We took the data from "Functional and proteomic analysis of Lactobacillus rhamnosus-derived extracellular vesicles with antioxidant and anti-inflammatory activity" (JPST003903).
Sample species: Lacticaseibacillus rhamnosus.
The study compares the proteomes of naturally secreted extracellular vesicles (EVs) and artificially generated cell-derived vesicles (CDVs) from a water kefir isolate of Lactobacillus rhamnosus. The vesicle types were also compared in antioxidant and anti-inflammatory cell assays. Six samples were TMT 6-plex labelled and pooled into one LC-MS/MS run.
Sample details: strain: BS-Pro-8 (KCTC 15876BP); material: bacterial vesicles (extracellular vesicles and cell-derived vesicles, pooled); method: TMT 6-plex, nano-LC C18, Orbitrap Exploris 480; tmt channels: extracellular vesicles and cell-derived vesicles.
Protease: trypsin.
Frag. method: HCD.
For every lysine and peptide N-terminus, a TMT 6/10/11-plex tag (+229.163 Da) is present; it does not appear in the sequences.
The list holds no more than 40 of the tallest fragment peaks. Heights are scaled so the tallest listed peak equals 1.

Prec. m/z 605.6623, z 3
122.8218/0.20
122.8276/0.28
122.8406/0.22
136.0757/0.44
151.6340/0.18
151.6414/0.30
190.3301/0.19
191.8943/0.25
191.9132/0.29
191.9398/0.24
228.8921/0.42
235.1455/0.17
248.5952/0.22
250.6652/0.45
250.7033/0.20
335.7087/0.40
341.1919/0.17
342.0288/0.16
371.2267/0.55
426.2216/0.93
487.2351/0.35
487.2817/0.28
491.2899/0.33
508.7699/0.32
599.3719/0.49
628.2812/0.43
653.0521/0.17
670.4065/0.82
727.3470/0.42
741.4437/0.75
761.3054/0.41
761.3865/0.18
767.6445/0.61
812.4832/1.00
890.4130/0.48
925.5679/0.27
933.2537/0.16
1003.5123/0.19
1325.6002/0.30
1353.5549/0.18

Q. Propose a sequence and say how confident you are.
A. AIGAGAAAIYVSN[Deamidated]HGGR (confidence 98%)

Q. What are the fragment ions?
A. 136.08 [imm Y], 426.22 [y4+], 599.37 [b5+], 628.28 [y6+], 670.41 [b6+], 727.35 [y7+], 741.44 [b7+], 812.48 [b8+], 890.41 [y8+], 925.57 [b9+]

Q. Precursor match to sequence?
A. The deviation from the calculated m/z of 605.6619 is +0.7 ppm.

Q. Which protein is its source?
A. L-lactate oxidase (BWR10_11275, A0AAX0JZX3), residues 251 to 267; it is shared, with other genes numbering 2.